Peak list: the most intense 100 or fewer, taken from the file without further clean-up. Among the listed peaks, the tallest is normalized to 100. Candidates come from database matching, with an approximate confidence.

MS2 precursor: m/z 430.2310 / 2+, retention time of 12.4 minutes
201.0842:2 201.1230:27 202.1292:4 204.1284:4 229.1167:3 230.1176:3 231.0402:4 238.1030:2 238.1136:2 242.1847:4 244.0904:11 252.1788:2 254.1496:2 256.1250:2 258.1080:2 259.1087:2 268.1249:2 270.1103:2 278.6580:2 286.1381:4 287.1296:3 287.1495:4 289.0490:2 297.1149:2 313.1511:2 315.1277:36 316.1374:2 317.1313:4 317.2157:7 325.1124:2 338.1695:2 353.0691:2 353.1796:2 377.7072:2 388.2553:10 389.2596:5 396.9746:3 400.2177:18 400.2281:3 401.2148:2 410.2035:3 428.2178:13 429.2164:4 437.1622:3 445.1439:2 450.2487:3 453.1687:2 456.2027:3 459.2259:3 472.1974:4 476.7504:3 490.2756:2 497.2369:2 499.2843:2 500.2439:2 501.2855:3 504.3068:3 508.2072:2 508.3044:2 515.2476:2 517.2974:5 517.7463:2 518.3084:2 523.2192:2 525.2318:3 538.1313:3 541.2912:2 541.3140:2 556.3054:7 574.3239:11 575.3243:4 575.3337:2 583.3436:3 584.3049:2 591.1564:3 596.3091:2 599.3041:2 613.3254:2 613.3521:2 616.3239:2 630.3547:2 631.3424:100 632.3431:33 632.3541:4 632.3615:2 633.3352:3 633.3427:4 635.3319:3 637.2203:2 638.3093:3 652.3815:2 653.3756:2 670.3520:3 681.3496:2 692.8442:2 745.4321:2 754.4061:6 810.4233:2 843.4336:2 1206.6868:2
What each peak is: 317.2157 -> y3 +IKG; 388.2553 -> y4 +A; 517.2974 -> y5 +E; 574.3239 -> y6 +G; 631.3424 -> y7 +G; 229.1167 -> b2 +DL; 286.1381 -> b3 +G; 472.1974 -> b5 +GE; 499.2843 -> y5-H2O; 556.3054 -> y6-H2O; 278.6580 -> y6-H2O(2+); 613.3254 -> y7-H2O; 268.1249 -> b3-H2O; 525.2318 -> b6-H2O; 638.3093 -> b7-H2O; 201.1230 -> a2; 242.1847 -> internal IK; 244.0904 -> internal GGE; 258.1080 -> internal GEA; 315.1277 -> internal GGEA; 389.2596 -> y4 iso1; 575.3243 -> y6 iso1; 632.3431 -> y7 iso1
Matches: {"DLGGEAIKG": "very strong, 99%"}
Mods: none | Mass error: +3.2 ppm | Share of listed intensity explained: 57% | Bond coverage: 5 of 8 | Residues whose order the peaks leave open: D1-L2, I7-G9

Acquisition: The sample is from Mus musculus. The sample: material: pancreas; extract: endogenous peptide extract. Keep in mind that nobody digested this sample with a protease before measuring it. The peptides were measured on timsTOF HT.